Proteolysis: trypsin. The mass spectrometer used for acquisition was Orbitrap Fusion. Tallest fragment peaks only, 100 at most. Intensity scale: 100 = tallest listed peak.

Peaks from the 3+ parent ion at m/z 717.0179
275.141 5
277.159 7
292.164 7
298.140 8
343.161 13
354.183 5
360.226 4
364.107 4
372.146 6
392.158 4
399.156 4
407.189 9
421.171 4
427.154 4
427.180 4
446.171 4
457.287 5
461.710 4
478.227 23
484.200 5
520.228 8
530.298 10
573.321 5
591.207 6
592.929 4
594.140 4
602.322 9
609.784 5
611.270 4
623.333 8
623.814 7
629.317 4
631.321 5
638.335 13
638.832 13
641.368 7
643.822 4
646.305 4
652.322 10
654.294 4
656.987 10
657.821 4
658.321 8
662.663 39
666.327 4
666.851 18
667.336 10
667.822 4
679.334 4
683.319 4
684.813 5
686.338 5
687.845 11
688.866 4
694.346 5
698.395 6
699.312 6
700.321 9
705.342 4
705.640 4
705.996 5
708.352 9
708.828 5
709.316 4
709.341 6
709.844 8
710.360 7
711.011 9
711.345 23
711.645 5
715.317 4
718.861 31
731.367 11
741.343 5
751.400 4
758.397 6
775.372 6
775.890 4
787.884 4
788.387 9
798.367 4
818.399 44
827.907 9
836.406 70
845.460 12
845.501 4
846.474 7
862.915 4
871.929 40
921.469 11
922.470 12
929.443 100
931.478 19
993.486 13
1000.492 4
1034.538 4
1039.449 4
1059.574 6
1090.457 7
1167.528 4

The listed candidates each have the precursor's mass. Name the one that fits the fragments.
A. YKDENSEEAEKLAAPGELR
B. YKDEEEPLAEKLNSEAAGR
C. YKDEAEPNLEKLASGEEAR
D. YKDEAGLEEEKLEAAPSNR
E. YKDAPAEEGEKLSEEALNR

E
The b and y ions that match come to 5 for A, 5 for B, 5 for C, 5 for D and 21 for E.

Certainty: 99%
Peaks accounted for: 602.322 [y5], 731.367 [y6], 818.399 [y7], 931.478 [y8], 1059.574 [y9], 530.298 [y9++], 623.333 [y11++], 687.845 [y12++], 787.884 [y14++], 836.406 [y15++], 871.929 [y16++], 929.443 [y17++], 993.486 [y18++], 662.663 [y18+++], 292.164 [b2], 407.189 [b3], 478.227 [b4], 775.372 [b7], 1090.457 [b10], 609.784 [b11++], 666.327 [b12++], 709.844 [b13++], 679.334 [y12-NH3++], 827.907 [y15-NH3++], 862.915 [y16-H2O++], 275.141 [b2-NH3], 657.821 [b12-NH3++], 711.011 [precursor-H2O+++], 711.345 [precursor-NH3+++], 298.140 [internal PAE], 427.180 [internal PAEE], 484.200 [internal PAEEG]